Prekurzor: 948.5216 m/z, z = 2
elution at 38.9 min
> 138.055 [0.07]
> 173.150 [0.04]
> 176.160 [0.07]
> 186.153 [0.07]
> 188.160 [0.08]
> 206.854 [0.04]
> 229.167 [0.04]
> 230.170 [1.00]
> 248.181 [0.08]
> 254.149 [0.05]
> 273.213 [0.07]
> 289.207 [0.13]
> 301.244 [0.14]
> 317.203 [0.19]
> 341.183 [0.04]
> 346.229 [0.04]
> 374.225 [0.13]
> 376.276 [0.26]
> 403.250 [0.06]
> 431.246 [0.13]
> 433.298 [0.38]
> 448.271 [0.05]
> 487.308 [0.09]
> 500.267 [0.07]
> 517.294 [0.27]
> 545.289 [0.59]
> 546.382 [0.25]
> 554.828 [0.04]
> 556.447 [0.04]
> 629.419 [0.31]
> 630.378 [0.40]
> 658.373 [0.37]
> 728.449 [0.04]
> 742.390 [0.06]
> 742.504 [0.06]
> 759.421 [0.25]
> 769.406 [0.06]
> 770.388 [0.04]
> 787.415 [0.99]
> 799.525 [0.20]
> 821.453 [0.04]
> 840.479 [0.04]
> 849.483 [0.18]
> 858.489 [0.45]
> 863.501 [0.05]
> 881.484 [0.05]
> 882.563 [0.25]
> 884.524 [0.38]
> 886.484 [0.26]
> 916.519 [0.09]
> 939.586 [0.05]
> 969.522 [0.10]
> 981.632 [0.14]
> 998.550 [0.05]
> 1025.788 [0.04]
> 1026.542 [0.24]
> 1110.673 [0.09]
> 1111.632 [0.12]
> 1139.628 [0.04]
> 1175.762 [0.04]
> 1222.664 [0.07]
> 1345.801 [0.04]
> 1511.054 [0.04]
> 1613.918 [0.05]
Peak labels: 376.28 = y(1); 433.30 = y(2); 546.38 = y(3); 317.20 = b(1); 374.23 = b(2); 431.25 = b(3); 545.29 = b(4); 658.37 = b(5); 787.42 = b(6); 886.48 = b(7); 629.42 = y(4)-CH4SO; 742.50 = y(5)-CH4SO; 799.53 = y(6)-CH4SO; 769.41 = b(6)-H2O; 770.39 = b(6)-NH3; 969.52 = b(8)-CH4SO; 1026.54 = b(9)-CH4SO; 1139.63 = b(10)-CH4SO; 289.21 = a(1); 346.23 = a(2); 403.25 = a(3); 517.29 = a(4); 630.38 = a(5); 759.42 = a(6); 858.49 = a(7); 916.52 = parent-CH4SO 2+; 230.17 = intact tag
Peptide call: [+229.1629]-SGGNLEVM[+15.9949]GLM[+15.9949]LGK[+229.1629]
Assignment confidence: 99%
Theoretical neutral mass: 1895.0262 Da
Precursor error: +1.3 ppm
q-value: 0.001
From protein: COP9 signalosome complex subunit 5 (Cops5, F7EUU4)
Measured neutral mass: 1895.029 Da

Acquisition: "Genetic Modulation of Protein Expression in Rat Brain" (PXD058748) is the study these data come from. The sample under study is from Rattus norvegicus. The sample: material: whole brain. Proteolytic enzyme: trypsin. Note that the data were acquired on Orbitrap Fusion with HCD fragmentation.